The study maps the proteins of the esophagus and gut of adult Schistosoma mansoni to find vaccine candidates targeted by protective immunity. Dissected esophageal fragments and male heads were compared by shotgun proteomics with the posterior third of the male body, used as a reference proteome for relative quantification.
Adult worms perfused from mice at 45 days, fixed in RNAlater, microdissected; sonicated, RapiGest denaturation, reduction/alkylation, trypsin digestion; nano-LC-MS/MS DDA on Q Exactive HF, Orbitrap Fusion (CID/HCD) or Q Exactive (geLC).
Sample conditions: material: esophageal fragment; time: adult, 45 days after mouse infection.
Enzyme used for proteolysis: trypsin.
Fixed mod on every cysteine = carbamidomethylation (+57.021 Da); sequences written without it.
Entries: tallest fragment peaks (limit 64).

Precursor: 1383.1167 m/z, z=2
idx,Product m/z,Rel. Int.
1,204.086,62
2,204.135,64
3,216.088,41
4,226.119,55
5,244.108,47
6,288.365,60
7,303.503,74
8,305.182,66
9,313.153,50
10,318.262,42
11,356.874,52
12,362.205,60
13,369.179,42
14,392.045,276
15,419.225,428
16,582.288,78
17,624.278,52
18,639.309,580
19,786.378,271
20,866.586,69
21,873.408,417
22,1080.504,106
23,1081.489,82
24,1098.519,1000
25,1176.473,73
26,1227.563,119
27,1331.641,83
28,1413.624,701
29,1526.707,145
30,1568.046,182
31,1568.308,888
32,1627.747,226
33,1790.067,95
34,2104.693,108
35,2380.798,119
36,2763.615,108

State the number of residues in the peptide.
A total of 26 residues.

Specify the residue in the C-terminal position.
Lysine [K].

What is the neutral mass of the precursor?
The calculation (m/z − 1.00728) × 2 returns 2764.219 Da.

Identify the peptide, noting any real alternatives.
VGWSTEDTDFTLGEEPQSFGYGGTGK
Match confidence: almost certain, 99%
Runners-up: none

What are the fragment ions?
204.135,y2
226.119,internal PQ
244.108,internal GW
305.182,y3
313.153,internal PQS
362.205,y4
419.225,y5
582.288,y6
639.309,y7
786.378,y8
873.408,y9
1080.504,y11-H2O
1081.489,y11-NH3
1098.519,y11
1227.563,y12
1413.624,y14
1526.707,y15
1627.747,y16

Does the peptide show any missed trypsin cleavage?
Zero.